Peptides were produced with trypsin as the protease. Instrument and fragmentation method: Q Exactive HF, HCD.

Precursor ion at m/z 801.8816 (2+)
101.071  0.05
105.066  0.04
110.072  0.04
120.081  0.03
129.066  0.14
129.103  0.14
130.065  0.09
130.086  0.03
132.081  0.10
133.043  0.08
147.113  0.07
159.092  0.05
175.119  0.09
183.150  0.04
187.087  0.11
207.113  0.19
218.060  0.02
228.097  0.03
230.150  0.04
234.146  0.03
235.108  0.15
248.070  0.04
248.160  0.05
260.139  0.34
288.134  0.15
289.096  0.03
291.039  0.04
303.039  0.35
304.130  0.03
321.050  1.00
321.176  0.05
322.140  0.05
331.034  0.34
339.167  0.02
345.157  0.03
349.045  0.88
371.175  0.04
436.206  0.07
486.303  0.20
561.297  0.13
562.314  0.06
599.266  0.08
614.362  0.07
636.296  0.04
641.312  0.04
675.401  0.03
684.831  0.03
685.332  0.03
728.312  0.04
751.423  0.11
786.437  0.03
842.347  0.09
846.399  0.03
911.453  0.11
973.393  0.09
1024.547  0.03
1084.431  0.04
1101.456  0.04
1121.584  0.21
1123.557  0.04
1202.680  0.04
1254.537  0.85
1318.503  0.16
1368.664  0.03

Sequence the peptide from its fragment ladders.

The precursor m/z of 801.8816 at charge 2+ translates to a neutral mass of 1601.749 Da.

Take water plus a proton (19.018) as the start and read the y series from the C-terminus:
y1 175.119: +156.101 = R
y ion 486.303: +311.184 = unidentified residues
y ion 614.362: +128.059 = Q
y ion 751.423: +137.061 = H
y ion 911.453: +160.030 = C(+57.02)
y ion 1024.547: +113.094 = L/I
y ion 1121.584: +97.037 = P
y ion 1368.664: +247.080 = possibly C(+57.02) + S
Mass difference, last y ion to MH+: 234.09 = possibly A + Y, or F + S, or H + P

b fragments, read from the N-terminus, starting with one proton (1.007):
b2 235.108: +234.101 = possibly A + Y, or F + S, or H + P
b3 322.140: +87.032 = S

Between the cleavages of b 322.140 and y 1121.584, by the precursor mass: 160.04 = C(+57.02)

From these steps alone: [234.101]SC[+57.0215]PLC[+57.0215]HQ[311.184]R. Leu and Ile weigh the same, so both are written L.

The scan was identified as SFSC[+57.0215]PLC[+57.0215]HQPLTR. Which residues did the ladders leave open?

234.101: SF, 234.100 by calculation
311.184: PLT, 311.185 by calculation
Peptide mass: 1601.744 Da (calculated).

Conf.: very strong
Fragment matches: 1121.584 = y9, 486.303 = y4, 207.113 = a2, 235.108 = b2, 561.297 = y9 2+, 751.423 = y6, 911.453 = y7, 175.119 = y1, 133.043 = C(cam) immonium, 614.362 = y5, 322.140 = b3, 101.071 = Q immonium, 641.312 = y10 2+, 110.072 = H immonium, 120.081 = F immonium, 1368.664 = y11, 304.130 = b3-H2O, 685.332 = y11 2+ isotope, 1024.547 = y8, 684.831 = y11 2+